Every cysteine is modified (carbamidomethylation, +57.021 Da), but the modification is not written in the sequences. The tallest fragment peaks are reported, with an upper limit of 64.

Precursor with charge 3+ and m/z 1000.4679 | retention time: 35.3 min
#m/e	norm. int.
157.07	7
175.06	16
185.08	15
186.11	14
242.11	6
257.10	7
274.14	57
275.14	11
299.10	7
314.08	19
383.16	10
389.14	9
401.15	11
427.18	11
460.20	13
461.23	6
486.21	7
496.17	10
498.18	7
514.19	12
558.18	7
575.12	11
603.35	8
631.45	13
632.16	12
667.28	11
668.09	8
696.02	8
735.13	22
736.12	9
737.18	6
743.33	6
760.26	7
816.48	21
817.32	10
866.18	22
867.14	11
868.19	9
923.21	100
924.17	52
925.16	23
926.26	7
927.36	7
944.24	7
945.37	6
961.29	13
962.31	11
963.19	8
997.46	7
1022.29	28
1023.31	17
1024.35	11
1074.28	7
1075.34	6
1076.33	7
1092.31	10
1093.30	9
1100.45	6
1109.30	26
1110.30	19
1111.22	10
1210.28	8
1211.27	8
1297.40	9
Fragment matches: 175.06 y1+; 185.08 b2+; 257.10 y2-NH3+; 274.14 y2+; 314.08 b3+; 383.16 b4-H2O+; 389.14 y3+; 401.15 b4+; 460.20 y4+; 486.21 a5+; 496.17 b5-H2O+; 514.19 b5+; 558.18 y5-NH3+; 575.12 y5+; 667.28 b13++; 696.02 b14++; 735.13 y6+; 736.12 y6+ iso1; 760.26 b15++; 816.48 b16++; 866.18 y7+; 867.14 y7+ iso1; 923.21 y8+; 924.17 y8+ iso1; 961.29 b9+; 1022.29 y9+; 1023.31 y9+ iso1; 1092.31 b10+ or y10-NH3+; 1109.30 y10+; 1110.30 y10+ iso1; 1210.28 y11+; 1297.40 y12+
Peptide candidates: {"IAESLFDNAMLGAGQLASTSVGMCDADVR": "99%"}
Monoisotopic mass: 2998.3834 Da; Precursor error: -0.5 ppm; Explained intensity: 68%; Cleavages seen: 21 of 28; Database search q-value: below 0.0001; Taxon: Drosophila melanogaster

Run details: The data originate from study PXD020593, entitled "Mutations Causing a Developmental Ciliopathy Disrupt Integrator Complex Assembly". Species in the dataset: Drosophila melanogaster and Homo sapiens. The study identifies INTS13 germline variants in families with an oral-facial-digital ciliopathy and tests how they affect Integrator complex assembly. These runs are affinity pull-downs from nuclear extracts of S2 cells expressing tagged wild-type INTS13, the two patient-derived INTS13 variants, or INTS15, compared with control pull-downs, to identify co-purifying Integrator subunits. Conditions of this sample: strain: S2. Digestion of the proteins employed trypsin. Run on Orbitrap Fusion. The fragment scans are low resolution (about ±0.5 m/z).